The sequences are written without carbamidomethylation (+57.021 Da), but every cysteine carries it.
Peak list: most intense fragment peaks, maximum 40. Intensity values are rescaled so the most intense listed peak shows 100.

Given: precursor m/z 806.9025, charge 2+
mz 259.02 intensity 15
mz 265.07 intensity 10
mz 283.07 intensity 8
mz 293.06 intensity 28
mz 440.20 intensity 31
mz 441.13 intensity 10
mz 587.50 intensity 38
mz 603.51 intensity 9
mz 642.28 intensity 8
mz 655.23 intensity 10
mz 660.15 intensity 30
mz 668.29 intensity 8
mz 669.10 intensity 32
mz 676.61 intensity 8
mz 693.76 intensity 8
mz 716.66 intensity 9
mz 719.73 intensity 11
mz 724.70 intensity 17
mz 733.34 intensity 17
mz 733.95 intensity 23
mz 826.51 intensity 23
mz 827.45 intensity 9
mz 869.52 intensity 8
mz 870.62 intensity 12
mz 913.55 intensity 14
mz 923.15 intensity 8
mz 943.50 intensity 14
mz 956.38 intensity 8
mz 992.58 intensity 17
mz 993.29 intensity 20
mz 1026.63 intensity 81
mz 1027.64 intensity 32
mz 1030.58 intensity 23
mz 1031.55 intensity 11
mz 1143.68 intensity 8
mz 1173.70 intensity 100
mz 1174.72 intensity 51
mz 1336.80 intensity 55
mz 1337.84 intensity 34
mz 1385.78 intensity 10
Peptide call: NINQLSRSLFYEE
Estimated probability: 99%
PTMs: none
Monoisotopic mass: 1611.7893 Da
Explained intensity: 70%
Cleavages seen: 10 of 12
Protein: tRNA pseudouridine synthase 1 (pus1, O94396)
Protein positions: 196-208
Protein's organism: Schizosaccharomyces pombe
Residues whose order the peaks leave open: N1-I2, N3-Q4
Labelled peaks:
mz 259.02 intensity 15 <?>
mz 265.07 intensity 10 <?>
mz 283.07 intensity 8 <?>
mz 293.06 intensity 28 <?>
mz 440.20 intensity 31 <y3>
mz 441.13 intensity 10 <y3 iso1>
mz 587.50 intensity 38 <b10++>
mz 603.51 intensity 9 <?>
mz 642.28 intensity 8 <a6>
mz 655.23 intensity 10 <?>
mz 660.15 intensity 30 <?>
mz 668.29 intensity 8 <?>
mz 669.10 intensity 32 <b11++>
mz 676.61 intensity 8 <?>
mz 693.76 intensity 8 <y11++>
mz 716.66 intensity 9 <?>
mz 719.73 intensity 11 <?>
mz 724.70 intensity 17 <?>
mz 733.34 intensity 17 <b12++>
mz 733.95 intensity 23 <?>
mz 826.51 intensity 23 <b7>
mz 827.45 intensity 9 <b7 iso1>
mz 869.52 intensity 8 <?>
mz 870.62 intensity 12 <?>
mz 913.55 intensity 14 <b8>
mz 923.15 intensity 8 <?>
mz 943.50 intensity 14 <y7>
mz 956.38 intensity 8 <?>
mz 992.58 intensity 17 <?>
mz 993.29 intensity 20 <?>
mz 1026.63 intensity 81 <b9>
mz 1027.64 intensity 32 <b9 iso1>
mz 1030.58 intensity 23 <y8>
mz 1031.55 intensity 11 <y8 iso1>
mz 1143.68 intensity 8 <y9>
mz 1173.70 intensity 100 <b10>
mz 1174.72 intensity 51 <b10 iso1>
mz 1336.80 intensity 55 <b11>
mz 1337.84 intensity 34 <b11 iso1>
mz 1385.78 intensity 10 <y11>

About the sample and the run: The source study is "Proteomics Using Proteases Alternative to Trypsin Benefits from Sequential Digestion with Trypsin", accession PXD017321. Species of origin: Schizosaccharomyces pombe OY26. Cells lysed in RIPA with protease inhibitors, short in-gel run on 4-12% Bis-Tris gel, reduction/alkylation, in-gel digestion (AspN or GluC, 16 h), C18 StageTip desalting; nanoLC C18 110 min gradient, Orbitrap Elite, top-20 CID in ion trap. The sample: strain: oy26; material: whole cell lysate; extract: in-gel digest with GluC. Digestion protease: Glu-C. Measured on LTQ Orbitrap Elite (CID). Fragment tolerance: 0.5 m/z.